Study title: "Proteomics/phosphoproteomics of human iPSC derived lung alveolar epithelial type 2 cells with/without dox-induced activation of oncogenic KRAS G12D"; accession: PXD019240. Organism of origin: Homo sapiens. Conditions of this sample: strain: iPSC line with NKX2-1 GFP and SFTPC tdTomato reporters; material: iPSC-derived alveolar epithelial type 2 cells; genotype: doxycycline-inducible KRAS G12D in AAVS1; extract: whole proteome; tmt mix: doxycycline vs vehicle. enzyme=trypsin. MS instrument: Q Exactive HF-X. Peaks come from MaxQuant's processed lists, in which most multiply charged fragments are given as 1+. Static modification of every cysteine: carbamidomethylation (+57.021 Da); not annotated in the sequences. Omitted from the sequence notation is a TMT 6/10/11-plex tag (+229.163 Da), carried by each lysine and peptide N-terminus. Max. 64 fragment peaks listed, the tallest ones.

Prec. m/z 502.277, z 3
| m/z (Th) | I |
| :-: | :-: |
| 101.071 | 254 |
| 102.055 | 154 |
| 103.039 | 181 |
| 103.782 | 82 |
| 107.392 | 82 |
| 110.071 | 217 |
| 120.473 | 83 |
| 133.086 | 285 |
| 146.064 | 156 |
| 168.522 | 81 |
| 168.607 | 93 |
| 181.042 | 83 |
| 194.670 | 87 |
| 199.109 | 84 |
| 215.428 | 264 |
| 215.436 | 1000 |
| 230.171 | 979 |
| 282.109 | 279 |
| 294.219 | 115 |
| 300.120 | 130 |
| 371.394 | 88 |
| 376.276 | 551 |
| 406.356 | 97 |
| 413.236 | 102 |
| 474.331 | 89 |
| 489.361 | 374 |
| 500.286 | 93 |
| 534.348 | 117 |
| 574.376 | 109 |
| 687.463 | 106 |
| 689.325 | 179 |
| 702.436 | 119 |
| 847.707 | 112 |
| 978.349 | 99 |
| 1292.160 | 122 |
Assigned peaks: 376.276 -> y1 | 489.361 -> y2 | 687.463 -> y4 | 689.325 -> b4 | 101.071 -> Q immonium | 102.055 -> E immonium | 230.171 -> cleaved tag
Match: NCGQEPTLK (prob. 98%)
Modifications: only the fixed ones
Theoretical neutral mass: 1503.8121 Da
Explained intensity: 37%
Protein's organism: Homo sapiens